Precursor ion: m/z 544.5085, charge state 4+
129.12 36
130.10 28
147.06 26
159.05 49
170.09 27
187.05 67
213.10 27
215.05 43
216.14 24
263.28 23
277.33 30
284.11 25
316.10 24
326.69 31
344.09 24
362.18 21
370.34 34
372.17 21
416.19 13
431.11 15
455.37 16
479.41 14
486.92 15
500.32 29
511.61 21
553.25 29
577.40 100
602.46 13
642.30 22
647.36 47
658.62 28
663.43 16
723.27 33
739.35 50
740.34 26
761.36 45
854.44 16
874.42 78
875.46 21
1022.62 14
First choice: HMFHVAWEDPADPYKGFK (very high, 99%)
Chemical formula: C103H139N25O26S; Precursor mass error: +0.2 ppm; Intensity explained: 46%; Bonds covered: 10 of 17; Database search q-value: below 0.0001; Observed mass: 2174.005 Da; Stretches of unproven order: H1-F3, E8-D9, P10-A11, Y14-F17
Ions assigned:
mz,ion
129.12,y1-H2O+
147.06,y1+
159.05,Imm-W
277.33,b4++
326.69,b5++
362.18,b6++
370.34,y6++
416.19,b3+
455.37,b7++
511.61,y9++
553.25,b4+
577.40,b9++
642.30,y5+
723.27,b6+
739.35,y6+
740.34,y6+ isotope
854.44,y7+
1022.62,y9+

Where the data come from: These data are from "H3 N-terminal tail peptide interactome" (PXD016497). The biological material was derived from Xenopus laevis. Conditions of this sample: material: egg extract; extract: biotinylated H3.3 N-terminal tail peptide pull-down, streptavidin beads. Proteins were digested with trypsin. MS2 spectra: HCD, acquired on Orbitrap Fusion. Expect fragment mass errors of up to 0.5 m/z.